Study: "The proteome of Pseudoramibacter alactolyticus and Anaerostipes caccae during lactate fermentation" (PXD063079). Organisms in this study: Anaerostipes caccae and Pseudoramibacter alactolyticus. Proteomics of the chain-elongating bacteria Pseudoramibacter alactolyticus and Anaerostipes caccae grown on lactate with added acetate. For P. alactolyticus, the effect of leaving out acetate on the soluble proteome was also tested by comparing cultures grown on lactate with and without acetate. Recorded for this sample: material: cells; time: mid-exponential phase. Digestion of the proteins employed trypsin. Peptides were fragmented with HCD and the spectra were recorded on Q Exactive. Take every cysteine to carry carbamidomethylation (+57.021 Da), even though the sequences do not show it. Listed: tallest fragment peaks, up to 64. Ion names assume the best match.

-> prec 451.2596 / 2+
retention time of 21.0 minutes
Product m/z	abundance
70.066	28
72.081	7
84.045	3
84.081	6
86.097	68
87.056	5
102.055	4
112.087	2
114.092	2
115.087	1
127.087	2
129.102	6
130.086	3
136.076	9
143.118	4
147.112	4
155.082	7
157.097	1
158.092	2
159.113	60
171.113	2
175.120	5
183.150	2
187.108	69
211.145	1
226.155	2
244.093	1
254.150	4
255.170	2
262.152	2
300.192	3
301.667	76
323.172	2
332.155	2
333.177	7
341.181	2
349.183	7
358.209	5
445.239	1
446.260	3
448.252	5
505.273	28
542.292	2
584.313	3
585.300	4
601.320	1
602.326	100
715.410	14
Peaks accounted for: 602.326 = y(6) | 301.667 = y(6)++ | 187.108 = b(2) | 86.097 = imm L/I | 159.113 = a(2) | 70.066 = imm P | 505.273 = y(5) | 715.410 = y(7) | 349.183 = y(3) | 155.082 = int PG | 72.081 = imm V | 129.102 = int GV-CO | 448.252 = y(4) | 175.120 = y(1) | 358.209 = y(7)++ | 585.300 = y(6)-NH3 | 254.150 = int PGV | 300.192 = b(3) | 584.313 = y(6)-H2O | 332.155 = y(3)-NH3 | 183.150 = int LP-CO | 158.092 = y(1)-NH3 | 341.181 = int PGVS | 127.087 = int PG-CO | 262.152 = y(2) | 112.087 = imm R-NH3 | 157.097 = int GV | 211.145 = int LP
Rank 1: SVLPGVSSR, almost certain
Elemental formula: C38H68N12O13
Mass error: +2.0 ppm
Intensity explained: 89%
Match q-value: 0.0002
Protein's organism: Anaerostipes caccae
Residues the ladder does not order: S1-V2